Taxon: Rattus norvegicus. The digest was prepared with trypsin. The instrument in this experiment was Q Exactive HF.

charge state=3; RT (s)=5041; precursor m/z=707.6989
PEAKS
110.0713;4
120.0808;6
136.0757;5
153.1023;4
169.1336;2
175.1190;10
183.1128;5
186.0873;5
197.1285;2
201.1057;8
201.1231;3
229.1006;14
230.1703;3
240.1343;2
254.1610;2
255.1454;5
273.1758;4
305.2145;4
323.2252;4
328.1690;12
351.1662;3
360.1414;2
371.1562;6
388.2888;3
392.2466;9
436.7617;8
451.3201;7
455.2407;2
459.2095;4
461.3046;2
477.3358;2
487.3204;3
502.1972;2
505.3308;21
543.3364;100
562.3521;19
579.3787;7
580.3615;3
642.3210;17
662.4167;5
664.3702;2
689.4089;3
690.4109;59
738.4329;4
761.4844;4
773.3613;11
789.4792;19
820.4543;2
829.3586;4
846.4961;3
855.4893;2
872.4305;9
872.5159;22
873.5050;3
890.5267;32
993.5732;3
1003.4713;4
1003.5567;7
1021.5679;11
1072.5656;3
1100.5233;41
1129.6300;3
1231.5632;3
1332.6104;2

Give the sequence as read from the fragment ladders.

Neutral precursor mass: 2120.075 Da, from m/z 707.6989 at charge 3+.

y series, read from the C-terminus, starting from water plus a proton (19.018):
y1 175.1190: +156.1012 = R
y 642.3210: +467.2020 = residues not identified by this step
y 773.3613: +131.0403 = M
y 872.4305: +99.0692 = V
y 1003.4713: +131.0408 = M
y 1100.5233: +97.0520 = P
y 1231.5632: +131.0399 = M
y 1332.6104: +101.0472 = T
What remains between the final y ion and the whole peptide (MH+)? 788.47 = residues not identified by this step

b series | from N-terminus | start H+ (1.007):
b1 392.2466: +391.2393 = S with the terminal +304.21
b2 505.3308: +113.0842 = L/I
b3 562.3521: +57.0213 = G
b4 690.4109: +128.0588 = Q
b5 789.4792: +99.0683 = V
b6 890.5267: +101.0475 = T
b7 1021.5679: +131.0412 = M

Partial sequence: (tmtpro)-SLGQVTMPMVM[467.2020 Da]R. Leu and Ile weigh the same, so both are written L.

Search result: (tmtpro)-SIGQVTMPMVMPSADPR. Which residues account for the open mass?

467.2020: PSADP, 467.202 by calculation
Peptide mass: 2120.075 Da (calculated).

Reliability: 0.99
Identified fragments:
  175.1190 y1
  183.1128 int VT-H2O
  186.0873 int GQ
  201.1057 int MP-CO
  201.1231 int VT
  229.1006 int MP
  254.1610 y2-H2O
  255.1454 y2-NH3
  305.2145 tag ion
  328.1690 int PMV
  360.1414 int MPM
  371.1562 int PSAD
  392.2466 b1
  459.2095 int MPMV
  477.3358 a2
  487.3204 b2-H2O
  505.3308 b2
  562.3521 b3
  642.3210 y6
  662.4167 a4
  690.4109 b4
  761.4844 a5
  773.3613 y7
  789.4792 b5
  872.4305 y8
  872.5159 b6-H2O
  873.5050 b6-NH3
  890.5267 b6
  993.5732 a7
  1003.4713 y9
  1003.5567 b7-H2O
  1021.5679 b7
  1100.5233 y10
  1231.5632 y11
  1332.6104 y12